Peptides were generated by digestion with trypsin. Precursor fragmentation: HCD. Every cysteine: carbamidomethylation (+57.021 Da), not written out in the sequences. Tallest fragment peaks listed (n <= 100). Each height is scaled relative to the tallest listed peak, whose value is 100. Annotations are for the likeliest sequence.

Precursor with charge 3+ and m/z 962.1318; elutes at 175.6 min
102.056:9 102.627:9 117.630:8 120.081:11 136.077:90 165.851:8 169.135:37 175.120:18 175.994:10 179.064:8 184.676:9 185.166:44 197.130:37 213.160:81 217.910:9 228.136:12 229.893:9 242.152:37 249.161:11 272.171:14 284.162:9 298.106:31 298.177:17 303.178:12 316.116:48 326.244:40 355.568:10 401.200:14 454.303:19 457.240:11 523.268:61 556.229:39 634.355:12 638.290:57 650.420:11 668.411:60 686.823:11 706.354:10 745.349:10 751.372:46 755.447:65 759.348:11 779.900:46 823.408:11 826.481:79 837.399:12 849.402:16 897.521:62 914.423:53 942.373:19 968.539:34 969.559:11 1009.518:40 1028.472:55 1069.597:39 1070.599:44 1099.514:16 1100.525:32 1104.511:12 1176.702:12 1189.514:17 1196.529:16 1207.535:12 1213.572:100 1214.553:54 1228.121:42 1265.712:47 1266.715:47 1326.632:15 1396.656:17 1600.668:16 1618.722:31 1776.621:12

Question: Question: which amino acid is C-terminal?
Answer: R, arginine.

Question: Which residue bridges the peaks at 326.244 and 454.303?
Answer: With a residue mass of 128.059, glutamine (Q) matches the gap of 128.059.

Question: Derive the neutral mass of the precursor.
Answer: 2883.374 Da, which is the difference m/z − 1.00728 multiplied by 3.

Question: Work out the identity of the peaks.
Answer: imm E = 102.06, imm Y = 136.08, y1 = 175.12, a2 = 185.17, b2 = 213.16, y2 = 303.18, b3 = 326.24, b4 = 454.30, y4 = 523.27, PVEDD internal = 556.23, y5 = 638.29, b6 = 650.42, y12++ = 745.35, y6 = 751.37, y7 = 914.42, b9 = 1009.52, y8 = 1028.47, y9 = 1099.51, y10-NH3 = 1196.53, y21-NH3++ = 1207.54, y10 = 1213.57, y11 = 1326.63

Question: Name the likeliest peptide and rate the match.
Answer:
  VILQPVEDDPSSDYINANYIDGYQR, very high, 99%
Probably mixed in: EADLPMTAASHSSAFTPVTAAASPVSLPR, charge 3, m/z 961.49; its peaks: y2 = 272.17, b3 = 316.12, y6 = 668.41, y8 = 826.48, y9 = 897.52, y11 = 1069.60, y13 = 1265.71